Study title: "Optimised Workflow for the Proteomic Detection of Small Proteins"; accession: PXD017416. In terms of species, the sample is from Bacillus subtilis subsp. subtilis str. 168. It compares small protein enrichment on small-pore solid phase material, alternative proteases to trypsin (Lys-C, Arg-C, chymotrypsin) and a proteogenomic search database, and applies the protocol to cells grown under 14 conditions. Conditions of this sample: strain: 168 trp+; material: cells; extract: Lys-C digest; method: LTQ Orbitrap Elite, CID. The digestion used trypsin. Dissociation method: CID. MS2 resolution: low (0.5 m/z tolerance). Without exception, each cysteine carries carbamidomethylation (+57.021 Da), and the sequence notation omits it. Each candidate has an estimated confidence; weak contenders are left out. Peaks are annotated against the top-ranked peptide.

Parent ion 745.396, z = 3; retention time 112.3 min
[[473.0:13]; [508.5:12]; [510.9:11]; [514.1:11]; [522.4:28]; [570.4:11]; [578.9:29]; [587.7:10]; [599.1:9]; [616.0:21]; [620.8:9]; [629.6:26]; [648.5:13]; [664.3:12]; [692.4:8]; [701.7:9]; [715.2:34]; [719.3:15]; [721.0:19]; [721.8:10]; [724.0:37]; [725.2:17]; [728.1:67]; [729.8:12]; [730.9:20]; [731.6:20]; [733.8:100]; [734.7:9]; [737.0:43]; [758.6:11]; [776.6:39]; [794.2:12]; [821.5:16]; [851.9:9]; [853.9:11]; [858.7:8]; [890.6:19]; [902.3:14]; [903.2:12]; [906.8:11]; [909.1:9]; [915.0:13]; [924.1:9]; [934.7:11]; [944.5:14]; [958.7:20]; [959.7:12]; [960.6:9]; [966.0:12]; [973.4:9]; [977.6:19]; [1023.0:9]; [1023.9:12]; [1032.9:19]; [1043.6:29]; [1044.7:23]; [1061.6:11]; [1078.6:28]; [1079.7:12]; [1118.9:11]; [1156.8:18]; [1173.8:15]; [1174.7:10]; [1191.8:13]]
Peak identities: 648.5 = y6, 776.6 = y8 +GA, 890.6 = y9 +N, 977.6 = y10 +S, 1078.6 = y11 +T, 1032.9 = y19(2+), 944.5 = b8, 473.0 = b8(2+), 1043.6 = b9 +V, 522.4 = b9(2+), 1156.8 = b10 +L, 578.9 = b10(2+), 629.6 = b11(2+) +T, 758.6 = b14(2+) +SNG, 794.2 = b15(2+) +A, 858.7 = b16(2+) +E, 915.0 = b17(2+) +I, 1079.7 = y11 M+1
Match: AVIERFNNVLTSNGAEITGTK, probability 0.99
Elemental formula: C96H160N28O33
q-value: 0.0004
From protein: Small ribosomal subunit protein bS6 (rpsF, P21468)
Protein positions: 21-41
Protein's organism: Bacillus subtilis
Neutral mass: 2233.166 Da
Order not fixed by the main ion series: A1-V2, I3-N8, T18-K21